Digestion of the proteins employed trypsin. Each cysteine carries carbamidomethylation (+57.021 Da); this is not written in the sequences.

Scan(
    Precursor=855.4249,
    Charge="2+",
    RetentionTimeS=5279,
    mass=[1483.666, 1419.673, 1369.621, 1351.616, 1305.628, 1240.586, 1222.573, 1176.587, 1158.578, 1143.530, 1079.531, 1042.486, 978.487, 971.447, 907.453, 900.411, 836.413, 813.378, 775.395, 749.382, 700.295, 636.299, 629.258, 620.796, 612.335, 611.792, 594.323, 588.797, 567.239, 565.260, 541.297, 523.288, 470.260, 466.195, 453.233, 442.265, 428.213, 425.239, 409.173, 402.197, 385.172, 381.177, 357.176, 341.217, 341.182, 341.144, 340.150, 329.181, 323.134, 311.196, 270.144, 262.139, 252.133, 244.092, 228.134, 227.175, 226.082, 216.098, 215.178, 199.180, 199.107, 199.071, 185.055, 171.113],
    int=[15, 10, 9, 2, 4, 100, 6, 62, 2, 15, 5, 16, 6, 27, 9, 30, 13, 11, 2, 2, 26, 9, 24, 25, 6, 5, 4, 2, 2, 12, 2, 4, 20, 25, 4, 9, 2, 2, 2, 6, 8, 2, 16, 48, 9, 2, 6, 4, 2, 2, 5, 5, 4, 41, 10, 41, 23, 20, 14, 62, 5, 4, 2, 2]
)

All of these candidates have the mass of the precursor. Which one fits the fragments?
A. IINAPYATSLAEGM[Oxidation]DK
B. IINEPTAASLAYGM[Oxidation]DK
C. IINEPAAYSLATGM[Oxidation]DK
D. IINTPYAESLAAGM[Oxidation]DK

B = IINEPTAASLAYGM[Oxidation]DK. Matching the b and y ions to the spectrum gives 7 for A, 17 for B, 12 for C and 8 for D.

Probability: 0.99
Explained peaks: 171.113 (internal PT-CO), 199.107 (internal PT), 199.180 (a2), 216.098 (internal NE-CO), 226.082 (internal NE-H2O), 227.175 (b2), 228.134 (internal IN), 244.092 (internal NE), 252.133 (internal PTA-H2O), 262.139 (y2), 270.144 (internal PTA), 323.134 (internal NEP-H2O), 341.144 (internal NEP), 341.182 (internal PTAA), 341.217 (b3), 357.176 (internal INE), 402.197 (y4-CH4SO), 409.173 (y3), 428.213 (internal PTAAS), 442.265 (a4), 453.233 (b4-NH3), 466.195 (y4), 470.260 (b4), 541.297 (internal PTAASL), 565.260 (y5-CH4SO), 588.797 (y12-CH4SO²⁺), 611.792 (y12-H2O²⁺), 620.796 (y12²⁺), 629.258 (y5), 636.299 (y6-CH4SO), 700.295 (y6), 749.382 (y7-CH4SO), 813.378 (y7), 836.413 (y8-CH4SO), 900.411 (y8), 907.453 (y9-CH4SO), 971.447 (y9), 978.487 (y10-CH4SO), 1042.486 (y10), 1079.531 (y11-CH4SO), 1143.530 (y11), 1176.587 (y12-CH4SO), 1222.573 (y12-H2O), 1240.586 (y12), 1305.628 (y13-CH4SO), 1351.616 (y13-H2O), 1369.621 (y13), 1419.673 (y14-CH4SO), 1483.666 (y14)